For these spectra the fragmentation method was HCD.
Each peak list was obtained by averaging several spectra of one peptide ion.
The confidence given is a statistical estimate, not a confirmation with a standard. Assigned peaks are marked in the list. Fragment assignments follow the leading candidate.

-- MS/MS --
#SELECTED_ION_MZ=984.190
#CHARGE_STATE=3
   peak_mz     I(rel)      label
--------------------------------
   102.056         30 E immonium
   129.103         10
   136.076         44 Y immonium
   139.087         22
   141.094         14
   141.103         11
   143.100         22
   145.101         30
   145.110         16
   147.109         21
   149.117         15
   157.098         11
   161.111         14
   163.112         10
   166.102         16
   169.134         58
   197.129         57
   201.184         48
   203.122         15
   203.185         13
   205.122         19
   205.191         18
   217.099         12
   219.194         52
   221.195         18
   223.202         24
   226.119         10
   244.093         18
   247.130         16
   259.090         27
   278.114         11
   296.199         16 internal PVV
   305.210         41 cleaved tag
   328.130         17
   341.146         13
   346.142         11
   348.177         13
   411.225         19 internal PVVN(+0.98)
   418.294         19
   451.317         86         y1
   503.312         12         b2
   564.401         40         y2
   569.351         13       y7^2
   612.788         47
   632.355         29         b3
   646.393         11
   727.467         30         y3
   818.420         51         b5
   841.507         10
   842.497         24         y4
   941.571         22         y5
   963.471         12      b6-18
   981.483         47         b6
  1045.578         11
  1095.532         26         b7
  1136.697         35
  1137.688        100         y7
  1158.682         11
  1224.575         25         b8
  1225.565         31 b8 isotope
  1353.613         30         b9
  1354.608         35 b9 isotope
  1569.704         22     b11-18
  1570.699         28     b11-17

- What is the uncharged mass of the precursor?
  Multiplying (m/z − 1.00728) by 3 gives a neutral mass of 2949.548 Da.

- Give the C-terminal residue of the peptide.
  That is lysine (K).

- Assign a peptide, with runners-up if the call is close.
  (+304.21)-PTEGEYNEEFSLLPVVN(+0.98)YLK(+304.21)
Confidence: near certain
Alternative assignments: none found

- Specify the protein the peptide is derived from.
  Phosphoglycerate kinase (pgk, P0A799), residues 63 to 82.

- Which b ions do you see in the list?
  b2, b3, b5, b6, b7, b8 and b9.

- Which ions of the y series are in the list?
  y1, y2, y3, y4, y5 and y7.